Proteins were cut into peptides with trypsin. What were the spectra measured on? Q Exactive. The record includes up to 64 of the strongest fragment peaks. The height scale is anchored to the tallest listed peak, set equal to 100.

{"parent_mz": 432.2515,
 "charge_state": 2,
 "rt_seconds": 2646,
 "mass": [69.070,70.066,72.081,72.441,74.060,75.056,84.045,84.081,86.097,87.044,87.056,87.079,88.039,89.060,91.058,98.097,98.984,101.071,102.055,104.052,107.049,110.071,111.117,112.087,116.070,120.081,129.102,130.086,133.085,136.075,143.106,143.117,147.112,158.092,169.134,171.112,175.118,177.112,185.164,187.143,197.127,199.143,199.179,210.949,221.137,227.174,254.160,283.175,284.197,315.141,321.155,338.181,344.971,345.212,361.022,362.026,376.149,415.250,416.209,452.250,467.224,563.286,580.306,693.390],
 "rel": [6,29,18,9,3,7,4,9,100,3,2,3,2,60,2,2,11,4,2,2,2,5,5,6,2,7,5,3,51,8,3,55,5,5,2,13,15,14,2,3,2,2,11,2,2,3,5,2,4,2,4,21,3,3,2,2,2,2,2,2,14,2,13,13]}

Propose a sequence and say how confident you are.
  GILIEYR - 99%

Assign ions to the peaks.
ion	m/z
imm E-H2O	84.045
imm L/I	86.097
imm E	102.055
imm R-NH3	112.087
imm Y	136.075
a2	143.117
y1-NH3	158.092
b2	171.112
y1	175.118
internal IL-CO	199.179
internal IL	227.174
b3	284.197
y2-NH3	321.155
y2	338.181
y3	467.224
y4-NH3	563.286
y4	580.306
y5	693.390

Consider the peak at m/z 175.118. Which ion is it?
The signal at m/z 175.118 corresponds to y1, namely the last residue (R), charge 1+.

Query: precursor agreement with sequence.
The expected m/z is 432.2529, making the error -3.2 ppm.

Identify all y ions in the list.
y1, y2, y3, y4 and y5.